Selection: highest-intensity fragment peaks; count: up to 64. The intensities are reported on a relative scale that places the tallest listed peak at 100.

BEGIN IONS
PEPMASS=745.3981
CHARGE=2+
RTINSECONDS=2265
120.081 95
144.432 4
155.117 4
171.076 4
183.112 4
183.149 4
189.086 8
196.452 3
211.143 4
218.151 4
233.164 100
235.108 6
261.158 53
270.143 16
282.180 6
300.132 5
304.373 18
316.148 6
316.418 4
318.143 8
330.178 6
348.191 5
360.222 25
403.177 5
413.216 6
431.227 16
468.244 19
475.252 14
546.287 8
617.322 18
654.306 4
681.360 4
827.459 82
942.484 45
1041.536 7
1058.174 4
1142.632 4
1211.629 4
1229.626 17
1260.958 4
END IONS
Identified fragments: 120.081 F immonium | 171.076 int(ST-H2O) | 183.149 int(PL-CO) | 189.086 int(ST) | 211.143 int(PL) | 218.151 y2 | 233.164 a2 | 235.108 int(FS) | 261.158 b2 | 282.180 int(PLA) | 316.148 int(TVD) | 330.178 b3-H2O | 348.191 b3 | 360.222 y4 | 431.227 b4-H2O | 468.244 int(PLAAN[Deamidated]) | 475.252 y5 | 546.287 y6 | 617.322 y7 | 827.459 y9 | 942.484 y10 | 1211.629 y13-H2O | 1229.626 y13
Ranking:
1. LFSTVDPLAAN[Deamidated]AAAK | 0.99
PTMs: deamidation on N11
Elemental formula: C67H108N16O22
Precursor error: -0.5 ppm
Intensity explained: 84%

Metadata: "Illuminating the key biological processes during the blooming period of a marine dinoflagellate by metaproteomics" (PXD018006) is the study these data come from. The sample material stems from Prorocentrum donghaiense. Sample conditions: material: cells (field phytoplankton); setting: coastal sea, dinoflagellate bloom area; extract: tryptic peptides, high-pH reversed-phase fraction. Protease: trypsin. The fragmentation method was HCD, and the measurements were made on Q Exactive HF.